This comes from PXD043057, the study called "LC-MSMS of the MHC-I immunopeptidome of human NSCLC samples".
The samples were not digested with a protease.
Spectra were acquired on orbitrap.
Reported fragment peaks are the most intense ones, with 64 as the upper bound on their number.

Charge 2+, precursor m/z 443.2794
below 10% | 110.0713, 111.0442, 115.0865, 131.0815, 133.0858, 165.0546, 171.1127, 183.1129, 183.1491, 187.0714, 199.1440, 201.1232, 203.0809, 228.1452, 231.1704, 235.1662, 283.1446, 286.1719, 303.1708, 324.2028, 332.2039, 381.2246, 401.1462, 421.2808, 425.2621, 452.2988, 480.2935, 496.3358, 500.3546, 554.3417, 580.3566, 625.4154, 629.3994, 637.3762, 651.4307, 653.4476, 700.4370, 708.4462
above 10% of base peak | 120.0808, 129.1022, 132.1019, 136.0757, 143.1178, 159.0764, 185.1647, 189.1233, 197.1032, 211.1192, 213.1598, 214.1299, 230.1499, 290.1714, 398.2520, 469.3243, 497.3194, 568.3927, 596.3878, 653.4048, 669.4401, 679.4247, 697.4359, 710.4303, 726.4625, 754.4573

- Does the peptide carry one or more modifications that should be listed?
  No, there is none to report.

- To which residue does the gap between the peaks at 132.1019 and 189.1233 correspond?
  Peak-to-peak difference 57.0214; matches glycine (G), residue mass 57.0215.

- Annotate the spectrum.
  132.1019 y1
189.1233 y2
290.1714 y3
228.1452 b2
398.2520 b4
497.3194 b5
596.3878 b6
697.4359 b7
754.4573 b8
171.1127 y2-H2O
211.1192 b2-NH3
324.2028 b3-NH3
381.2246 b4-NH3
480.2935 b5-NH3
679.4247 b7-H2O
469.3243 a5
568.3927 a6
669.4401 a7
726.4625 a8

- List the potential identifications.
  ARLGVVTGL, probability 99%